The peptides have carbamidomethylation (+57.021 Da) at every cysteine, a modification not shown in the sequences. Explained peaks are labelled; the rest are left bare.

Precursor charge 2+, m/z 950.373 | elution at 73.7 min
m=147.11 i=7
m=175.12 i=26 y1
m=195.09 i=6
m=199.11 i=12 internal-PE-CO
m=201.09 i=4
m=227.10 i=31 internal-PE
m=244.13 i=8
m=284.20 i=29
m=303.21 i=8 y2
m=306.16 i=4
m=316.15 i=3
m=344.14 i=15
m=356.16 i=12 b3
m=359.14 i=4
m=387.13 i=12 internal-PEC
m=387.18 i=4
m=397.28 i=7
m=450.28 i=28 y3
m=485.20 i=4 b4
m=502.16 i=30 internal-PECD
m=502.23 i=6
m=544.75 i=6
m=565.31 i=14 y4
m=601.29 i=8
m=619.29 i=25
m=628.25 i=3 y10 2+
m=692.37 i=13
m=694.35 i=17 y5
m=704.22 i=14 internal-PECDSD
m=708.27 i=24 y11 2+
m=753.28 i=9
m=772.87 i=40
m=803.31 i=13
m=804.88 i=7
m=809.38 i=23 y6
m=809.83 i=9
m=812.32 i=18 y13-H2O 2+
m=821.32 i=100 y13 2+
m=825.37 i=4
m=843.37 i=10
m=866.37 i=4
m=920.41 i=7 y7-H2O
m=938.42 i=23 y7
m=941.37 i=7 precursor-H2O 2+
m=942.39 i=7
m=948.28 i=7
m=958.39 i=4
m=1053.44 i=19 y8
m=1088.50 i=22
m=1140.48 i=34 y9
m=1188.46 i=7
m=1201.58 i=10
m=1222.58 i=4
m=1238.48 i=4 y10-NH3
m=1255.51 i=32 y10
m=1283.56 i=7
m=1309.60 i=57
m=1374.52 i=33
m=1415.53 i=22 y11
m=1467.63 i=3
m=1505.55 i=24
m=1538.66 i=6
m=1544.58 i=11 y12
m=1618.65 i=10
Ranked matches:
* [Gln->pyro-Glu]-QFPECDSDEDEDFKR [0.99]
Modified residues: cyclisation to pyroglutamate on the N-terminus; Monoisotopic mass: 1898.7265 Da; Species: Homo sapiens; Measured neutral mass: 1898.731 Da; Stretches of unproven order: Q1-F2

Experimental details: Material from Homo sapiens was analysed. Conditions of this sample: material: peripheral blood mononuclear cell nuclear extract; treatment: none (nuclear proteome); extract: nuclear extract, FASP digest; method: label-free, SAX fractionation; fraction: SAX pH 3. Method used for fragmentation: HCD.